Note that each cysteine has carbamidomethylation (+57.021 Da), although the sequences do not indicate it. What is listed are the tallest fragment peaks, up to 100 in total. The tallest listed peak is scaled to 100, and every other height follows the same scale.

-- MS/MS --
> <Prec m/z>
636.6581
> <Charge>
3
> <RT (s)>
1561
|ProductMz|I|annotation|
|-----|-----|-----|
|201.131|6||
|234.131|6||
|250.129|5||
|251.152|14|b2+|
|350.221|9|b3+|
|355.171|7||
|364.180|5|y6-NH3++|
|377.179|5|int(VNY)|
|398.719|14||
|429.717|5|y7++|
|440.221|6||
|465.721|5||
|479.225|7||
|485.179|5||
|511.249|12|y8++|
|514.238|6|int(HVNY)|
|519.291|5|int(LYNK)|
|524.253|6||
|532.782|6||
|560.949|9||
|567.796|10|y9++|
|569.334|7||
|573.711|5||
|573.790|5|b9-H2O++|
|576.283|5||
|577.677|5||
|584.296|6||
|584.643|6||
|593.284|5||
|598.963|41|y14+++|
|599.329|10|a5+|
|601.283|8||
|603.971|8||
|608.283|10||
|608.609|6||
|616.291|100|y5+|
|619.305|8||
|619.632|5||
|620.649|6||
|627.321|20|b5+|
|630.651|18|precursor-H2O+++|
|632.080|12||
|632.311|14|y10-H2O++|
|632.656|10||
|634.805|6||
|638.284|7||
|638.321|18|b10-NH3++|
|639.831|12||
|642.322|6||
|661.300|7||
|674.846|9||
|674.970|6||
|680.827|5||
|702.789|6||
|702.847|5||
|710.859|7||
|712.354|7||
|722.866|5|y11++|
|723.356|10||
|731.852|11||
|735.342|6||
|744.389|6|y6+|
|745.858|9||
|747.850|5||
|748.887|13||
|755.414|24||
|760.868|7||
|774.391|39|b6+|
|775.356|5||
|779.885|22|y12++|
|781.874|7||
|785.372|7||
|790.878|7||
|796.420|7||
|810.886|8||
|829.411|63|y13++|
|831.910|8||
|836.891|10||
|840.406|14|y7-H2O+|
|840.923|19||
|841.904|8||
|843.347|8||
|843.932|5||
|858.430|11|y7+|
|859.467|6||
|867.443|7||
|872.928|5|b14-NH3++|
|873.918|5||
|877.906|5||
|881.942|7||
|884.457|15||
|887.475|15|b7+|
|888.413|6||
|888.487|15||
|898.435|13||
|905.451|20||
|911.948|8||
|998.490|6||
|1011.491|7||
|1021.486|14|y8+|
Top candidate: LHVNYFLYNKPENEK (confidence 99%)
Chemical formula: C89H130N22O25; Mass error: -2.8 ppm; Matched intensity: 46%; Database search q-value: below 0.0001

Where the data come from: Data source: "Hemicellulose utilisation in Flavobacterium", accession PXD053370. The sample was obtained from Flavobacterium sp. F52. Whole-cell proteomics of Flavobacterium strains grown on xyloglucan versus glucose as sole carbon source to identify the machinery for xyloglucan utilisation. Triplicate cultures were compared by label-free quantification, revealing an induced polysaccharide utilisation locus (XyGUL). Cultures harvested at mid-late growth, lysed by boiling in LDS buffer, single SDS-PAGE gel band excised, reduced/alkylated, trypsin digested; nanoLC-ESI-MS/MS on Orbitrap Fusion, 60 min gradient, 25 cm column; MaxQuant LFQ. Sample conditions: strain: DSM2064 (UW101); material: whole cells; medium: minimal A medium with glucose. Protease used: trypsin. Acquisition was done on Orbitrap Fusion.